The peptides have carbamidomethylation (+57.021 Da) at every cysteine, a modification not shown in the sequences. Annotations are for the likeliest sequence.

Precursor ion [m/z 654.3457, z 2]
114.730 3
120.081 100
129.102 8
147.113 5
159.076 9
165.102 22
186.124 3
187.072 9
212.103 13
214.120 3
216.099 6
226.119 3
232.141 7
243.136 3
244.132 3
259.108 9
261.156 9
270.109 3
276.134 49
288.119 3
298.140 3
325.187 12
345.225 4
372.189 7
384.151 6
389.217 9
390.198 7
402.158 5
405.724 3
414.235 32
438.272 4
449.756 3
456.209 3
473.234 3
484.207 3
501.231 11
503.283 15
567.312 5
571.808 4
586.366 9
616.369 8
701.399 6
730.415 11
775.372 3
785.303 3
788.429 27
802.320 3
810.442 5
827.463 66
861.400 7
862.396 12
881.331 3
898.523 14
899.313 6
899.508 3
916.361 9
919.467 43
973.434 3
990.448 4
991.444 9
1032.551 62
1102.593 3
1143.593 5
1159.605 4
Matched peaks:
120.081: immonium F
232.141: y2
259.108: b2-NH3
276.134: b2
345.225: y3
372.189: b3-NH3
389.217: b3
571.808: y10-H2O^2
586.366: y5
701.399: y6
788.429: y7
919.467: y8
1032.551: y9
1143.593: y10-NH3
Likeliest peptide: FQIMSDQIIGR - near certain
Modified residues: none
Elemental formula: C57H94N16O17S
Calculated mass: 1306.6704 Da
Mass error: +5.0 ppm
Explained intensity: 46%
Bonds covered: 7 of 10
Protein: Heat shock factor-binding protein 1 (Hsbp1, Q9CQZ1)
Species: Mus musculus
Measured neutral mass: 1306.677 Da
Order not fixed by the main ion series: F1-Q2, Q7-I8, G10-R11
Probable co-eluting peptide: DATNVGDEGGFAPNILENK/3 at m/z 654.31, with y1 147.113, b2 187.072, y2 261.156, b3 288.119, y3 390.198, b5 501.231, y4 503.283, y5 616.369, y6 730.415, b8 802.320, y7 827.463, b10 916.361, y10 1102.593, y11 1159.605

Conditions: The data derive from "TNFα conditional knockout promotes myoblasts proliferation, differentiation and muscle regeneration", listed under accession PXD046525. This sample is of Mus musculus origin. Enzyme: trypsin. The instrument was Orbitrap Exploris 480, and the fragmentation method was HCD.